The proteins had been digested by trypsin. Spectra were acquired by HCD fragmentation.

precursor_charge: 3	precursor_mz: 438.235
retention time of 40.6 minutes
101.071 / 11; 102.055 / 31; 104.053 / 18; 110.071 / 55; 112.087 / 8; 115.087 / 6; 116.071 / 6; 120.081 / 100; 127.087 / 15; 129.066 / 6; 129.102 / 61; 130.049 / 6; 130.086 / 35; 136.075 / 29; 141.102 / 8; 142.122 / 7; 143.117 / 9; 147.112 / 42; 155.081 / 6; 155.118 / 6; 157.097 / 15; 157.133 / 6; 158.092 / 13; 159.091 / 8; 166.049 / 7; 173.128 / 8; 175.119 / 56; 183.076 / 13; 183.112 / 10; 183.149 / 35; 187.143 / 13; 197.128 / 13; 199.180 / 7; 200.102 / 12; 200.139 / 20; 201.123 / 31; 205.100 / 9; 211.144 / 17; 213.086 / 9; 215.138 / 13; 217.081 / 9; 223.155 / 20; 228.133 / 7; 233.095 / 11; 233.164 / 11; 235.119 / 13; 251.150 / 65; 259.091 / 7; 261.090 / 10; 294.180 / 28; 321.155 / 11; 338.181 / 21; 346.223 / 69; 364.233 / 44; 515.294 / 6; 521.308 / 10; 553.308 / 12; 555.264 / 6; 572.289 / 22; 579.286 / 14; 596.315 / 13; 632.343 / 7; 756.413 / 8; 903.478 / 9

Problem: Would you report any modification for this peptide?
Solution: No.

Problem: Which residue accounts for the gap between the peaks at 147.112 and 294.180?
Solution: The gap is 147.068, which matches phenylalanine (F), residue mass 147.068.

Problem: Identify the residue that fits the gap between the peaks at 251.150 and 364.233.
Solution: The distance between the peaks is 113.083, which fits the residue mass of leucine or isoleucine (L/I), 113.084.

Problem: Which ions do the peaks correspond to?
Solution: 147.112 y1 +K | 294.180 y2 +F | 521.308 y4 +NI | 251.150 b2 +HL | 364.233 b3 +L | 129.102 y1-H2O | 130.086 y1-NH3 | 632.343 y5-H2O | 346.223 b3-H2O | 223.155 a2 | 102.055 imm. E | 110.071 imm. H | 120.081 imm. F

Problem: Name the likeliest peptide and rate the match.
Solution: HLLPDSENIFK, high, 99%